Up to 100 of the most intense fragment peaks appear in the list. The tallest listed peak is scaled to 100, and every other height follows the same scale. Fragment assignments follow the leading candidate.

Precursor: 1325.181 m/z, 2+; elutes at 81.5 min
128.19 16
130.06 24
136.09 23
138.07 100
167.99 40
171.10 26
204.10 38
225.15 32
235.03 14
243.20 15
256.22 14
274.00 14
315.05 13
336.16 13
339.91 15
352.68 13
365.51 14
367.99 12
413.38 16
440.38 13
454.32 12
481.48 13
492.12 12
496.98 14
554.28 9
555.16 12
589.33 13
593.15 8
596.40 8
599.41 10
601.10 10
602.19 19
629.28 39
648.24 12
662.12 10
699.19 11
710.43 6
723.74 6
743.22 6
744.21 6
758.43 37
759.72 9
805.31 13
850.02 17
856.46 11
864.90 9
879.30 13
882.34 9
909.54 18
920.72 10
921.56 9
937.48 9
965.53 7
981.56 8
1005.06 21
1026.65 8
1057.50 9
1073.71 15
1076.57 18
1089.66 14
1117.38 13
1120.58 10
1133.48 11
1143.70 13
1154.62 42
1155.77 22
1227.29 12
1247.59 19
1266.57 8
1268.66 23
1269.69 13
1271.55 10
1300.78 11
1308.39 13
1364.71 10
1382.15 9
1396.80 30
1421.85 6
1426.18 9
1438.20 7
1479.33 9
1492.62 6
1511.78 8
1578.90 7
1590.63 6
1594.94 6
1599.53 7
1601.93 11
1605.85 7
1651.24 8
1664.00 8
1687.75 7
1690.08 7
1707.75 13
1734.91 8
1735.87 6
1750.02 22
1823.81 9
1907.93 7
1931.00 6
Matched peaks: 171.10 [b(2)], 629.28 [y(5)], 758.43 [y(6)], 882.34 [b(9)-18], 1005.06 [y(17)(2+)], 1057.50 [y(8)], 1120.58 [b(11)-18], 1133.48 [y(19)(2+)], 1154.62 [y(9)], 1155.77 [y(9)+i], 1268.66 [y(10)], 1269.69 [y(10)+i], 1364.71 [b(13)-17], 1396.80 [y(11)], 1511.78 [y(12)], 1750.02 [y(14)], 1907.93 [y(16)]
Likeliest peptide: GLVNAWTSATHDKNPWIEVNLQR, 0.99
PTMs: none
Calculated mass: 2648.3459 Da
Cleavages seen: 12 of 22
Stretches of unproven order: G1-L2, V3-N4, A5-W6, S8-A9, T10-H11, W16-I17, V19-R23

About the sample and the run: Species: Danio rerio. Enzyme used for proteolysis: trypsin. Measured on LTQ Orbitrap (HCD). Fragments were measured at unit resolution, so match them within 0.5 m/z.